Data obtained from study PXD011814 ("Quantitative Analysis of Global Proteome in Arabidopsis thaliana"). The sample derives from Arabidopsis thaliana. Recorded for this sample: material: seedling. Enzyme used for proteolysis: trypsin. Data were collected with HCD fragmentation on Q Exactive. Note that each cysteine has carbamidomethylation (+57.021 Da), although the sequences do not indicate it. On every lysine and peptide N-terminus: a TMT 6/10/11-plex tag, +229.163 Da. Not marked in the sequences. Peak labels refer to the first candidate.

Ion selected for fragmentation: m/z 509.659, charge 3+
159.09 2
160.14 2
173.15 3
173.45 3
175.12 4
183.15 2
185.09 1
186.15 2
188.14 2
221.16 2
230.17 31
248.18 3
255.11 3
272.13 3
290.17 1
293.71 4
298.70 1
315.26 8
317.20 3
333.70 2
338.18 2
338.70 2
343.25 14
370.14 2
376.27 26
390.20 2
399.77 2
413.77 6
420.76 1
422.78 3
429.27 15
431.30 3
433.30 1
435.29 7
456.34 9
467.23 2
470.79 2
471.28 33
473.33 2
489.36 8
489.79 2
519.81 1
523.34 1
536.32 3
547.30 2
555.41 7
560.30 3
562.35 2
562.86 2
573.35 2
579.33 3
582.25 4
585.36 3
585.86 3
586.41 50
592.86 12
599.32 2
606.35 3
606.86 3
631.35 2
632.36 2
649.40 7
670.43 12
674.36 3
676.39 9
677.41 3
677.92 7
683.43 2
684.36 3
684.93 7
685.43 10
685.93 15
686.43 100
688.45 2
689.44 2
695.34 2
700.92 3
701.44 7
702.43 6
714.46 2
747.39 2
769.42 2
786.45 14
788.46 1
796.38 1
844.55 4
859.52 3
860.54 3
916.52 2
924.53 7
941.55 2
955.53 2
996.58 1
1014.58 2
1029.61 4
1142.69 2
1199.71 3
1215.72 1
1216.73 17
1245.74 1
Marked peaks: intact tag at 230.17, y3^2+ at 293.71, a1 at 315.26, b1 at 343.25, y1 at 376.27, b5^2+ at 413.77, y5-NH3^2+ at 420.76, y5^2+ at 429.27, b2 at 456.34, b6^2+ at 471.28, y2 at 489.36, b7^2+ at 519.81, y7^2+ at 536.32, b3 at 555.41, y3 at 586.41, y8^2+ at 592.86, b4 at 670.43, y4-H2O at 683.43, y4 at 701.44, b6-NH3 at 924.53, b6 at 941.55, y6-NH3 at 955.53
ID: ILVDRDPIK, probability 99%
Modified residues: only the fixed ones
Formula: C64[13C]8H125N15[15N]2O18
Bond coverage: 8 of 8
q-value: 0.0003
Protein: Photosystem I P700 chlorophyll a apoprotein A1 (psaA, P56766)
Species: Arabidopsis thaliana
Measured neutral mass: 1525.955 Da